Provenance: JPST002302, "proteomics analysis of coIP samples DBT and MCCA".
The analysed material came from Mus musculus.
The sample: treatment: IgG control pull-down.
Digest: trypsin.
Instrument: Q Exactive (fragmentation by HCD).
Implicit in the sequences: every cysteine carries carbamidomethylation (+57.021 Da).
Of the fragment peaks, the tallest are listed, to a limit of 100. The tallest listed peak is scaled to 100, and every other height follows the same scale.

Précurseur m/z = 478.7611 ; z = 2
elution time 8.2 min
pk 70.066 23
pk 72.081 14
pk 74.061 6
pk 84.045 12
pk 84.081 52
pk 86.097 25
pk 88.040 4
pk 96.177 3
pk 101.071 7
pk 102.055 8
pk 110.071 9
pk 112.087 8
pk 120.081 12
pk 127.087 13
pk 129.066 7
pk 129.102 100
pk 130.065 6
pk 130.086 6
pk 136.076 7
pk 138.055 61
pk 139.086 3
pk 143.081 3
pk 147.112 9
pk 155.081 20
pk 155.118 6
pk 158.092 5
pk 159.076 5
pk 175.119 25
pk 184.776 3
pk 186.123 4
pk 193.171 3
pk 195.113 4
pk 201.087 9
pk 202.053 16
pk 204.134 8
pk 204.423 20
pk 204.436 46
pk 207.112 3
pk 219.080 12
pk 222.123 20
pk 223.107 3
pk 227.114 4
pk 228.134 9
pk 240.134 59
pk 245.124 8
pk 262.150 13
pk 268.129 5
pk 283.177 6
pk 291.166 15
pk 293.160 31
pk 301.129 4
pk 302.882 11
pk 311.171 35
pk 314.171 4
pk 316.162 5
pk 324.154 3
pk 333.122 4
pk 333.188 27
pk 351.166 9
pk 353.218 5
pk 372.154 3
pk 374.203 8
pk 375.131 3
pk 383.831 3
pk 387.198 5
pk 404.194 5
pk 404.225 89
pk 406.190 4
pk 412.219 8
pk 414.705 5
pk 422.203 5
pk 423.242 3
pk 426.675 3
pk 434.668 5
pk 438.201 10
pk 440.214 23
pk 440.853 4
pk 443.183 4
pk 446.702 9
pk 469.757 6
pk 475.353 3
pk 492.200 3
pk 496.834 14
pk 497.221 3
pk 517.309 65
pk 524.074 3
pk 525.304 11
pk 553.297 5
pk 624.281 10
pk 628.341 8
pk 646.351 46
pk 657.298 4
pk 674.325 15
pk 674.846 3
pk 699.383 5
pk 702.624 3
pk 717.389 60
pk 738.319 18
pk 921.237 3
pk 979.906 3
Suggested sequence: [Gln->pyro-Glu]-QKAEIAASR (0.99)
Elemental formula: C40H69N13O14
Calculated monoisotopic mass: 955.5087 Da
Mass error: -1.1 ppm
Intensity explained: 52%
Bonds covered: 8 of 8
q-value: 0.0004
What each peak is: 175.119 -> y1; 262.150 -> y2; 333.188 -> y3; 404.225 -> y4; 517.309 -> y5; 646.351 -> y6; 717.389 -> y7; 423.242 -> y8^2; 240.134 -> b2; 311.171 -> b3; 440.214 -> b4; 553.297 -> b5; 158.092 -> y1-NH3; 245.124 -> y2-NH3; 316.162 -> y3-NH3; 387.198 -> y4-NH3; 628.341 -> y6-H2O; 699.383 -> y7-H2O; 222.123 -> b2-H2O; 223.107 -> b2-NH3; 293.160 -> b3-H2O; 422.203 -> b4-H2O; 84.045 -> a1; 283.177 -> a3; 412.219 -> a4; 525.304 -> a5; 469.757 -> prec-H2O^2; 143.081 -> int AA; 159.076 -> int AS; 201.087 -> int AE; 314.171 -> int AEI; 84.081 -> imm(K-NH3); 86.097 -> imm(L/I); 101.071 -> imm(Q); 102.055 -> imm(E); 112.087 -> imm(R-NH3)
Another precursor seems to contribute: AM[Oxidation]NWM[Oxidation]SGK (2+), giving 147.112 -> y1; 204.134 -> y2; 219.080 -> b2; 291.166 -> y3; 333.122 -> b3; 438.201 -> y4; 624.281 -> y5; 738.319 -> y6